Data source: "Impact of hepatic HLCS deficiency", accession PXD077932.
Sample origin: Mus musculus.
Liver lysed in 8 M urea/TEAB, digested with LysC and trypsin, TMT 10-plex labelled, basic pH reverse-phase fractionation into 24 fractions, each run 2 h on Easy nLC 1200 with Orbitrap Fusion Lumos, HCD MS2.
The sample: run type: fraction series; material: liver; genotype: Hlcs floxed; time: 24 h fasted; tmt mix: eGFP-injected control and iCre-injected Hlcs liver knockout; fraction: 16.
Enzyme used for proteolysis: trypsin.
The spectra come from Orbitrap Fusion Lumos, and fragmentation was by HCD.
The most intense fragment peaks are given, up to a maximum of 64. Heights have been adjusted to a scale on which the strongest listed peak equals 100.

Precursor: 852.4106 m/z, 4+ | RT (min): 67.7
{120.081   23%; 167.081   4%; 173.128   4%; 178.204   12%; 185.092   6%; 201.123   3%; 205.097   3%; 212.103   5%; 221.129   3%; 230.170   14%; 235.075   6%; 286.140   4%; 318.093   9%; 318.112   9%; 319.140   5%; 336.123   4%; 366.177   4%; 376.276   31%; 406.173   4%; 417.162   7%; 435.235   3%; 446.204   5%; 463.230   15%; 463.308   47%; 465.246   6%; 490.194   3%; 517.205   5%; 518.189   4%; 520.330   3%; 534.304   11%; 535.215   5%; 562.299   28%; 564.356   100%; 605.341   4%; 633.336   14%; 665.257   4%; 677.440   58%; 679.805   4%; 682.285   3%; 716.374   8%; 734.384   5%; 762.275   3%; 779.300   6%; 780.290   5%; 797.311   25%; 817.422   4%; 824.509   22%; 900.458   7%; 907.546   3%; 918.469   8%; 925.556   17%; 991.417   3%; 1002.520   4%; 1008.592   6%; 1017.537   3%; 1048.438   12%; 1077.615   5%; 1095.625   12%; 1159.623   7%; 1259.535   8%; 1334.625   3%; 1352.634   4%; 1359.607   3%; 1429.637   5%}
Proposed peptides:
#1 FGNSEFDPPGPNVATTTVSDDVSM(+15.99)TFITSK(+229.16): 99%
PTMs: oxidation on M24 and a TMT 6/10/11-plex tag on K30; Molecular formula: C146[13C]4H229N34[15N]O53S; Mass error: +0.2 ppm; Protein: Eukaryotic translation initiation factor 3 subunit G (Eif3g, Q9Z1D1); Position in protein: 105-134; Species: Mus musculus
Matched peaks:
* 564.356 = y3
* 677.440 = y4
* 463.308 = y2
* 376.276 = y1
* 562.299 = internal-PPGPNV
* 797.311 = b7
* 120.081 = imm F
* 824.509 = y5
* 925.556 = y6
* 463.230 = internal-PPGPN
* 230.170 = cleaved tag
* 1095.625 = y8-CH4SO
* 1048.438 = b10
* 318.093 = internal-SDD
* 318.112 = internal-SM(+15.99)T-H2O
* 1259.535 = b12
* 1159.623 = y8
* 417.162 = internal-VSDD
* 465.246 = internal-PGPNV
* 779.300 = b7-H2O
* 1008.592 = y7-CH4SO
* 235.075 = internal-SM(+15.99)
* 319.140 = b3
* 535.215 = b5
* 780.290 = b7-NH3
* 212.103 = internal-PN
* 1429.637 = b14
* 517.205 = b5-H2O
* 366.177 = internal-PGPN
* 518.189 = b5-NH3
* 406.173 = b4
* 173.128 = internal-TV-CO
* 665.257 = b6-NH3
* 336.123 = internal-SM(+15.99)T
* 682.285 = b6
* 201.123 = internal-TV
* 205.097 = b2
* 907.546 = y6-H2O
* 991.417 = b9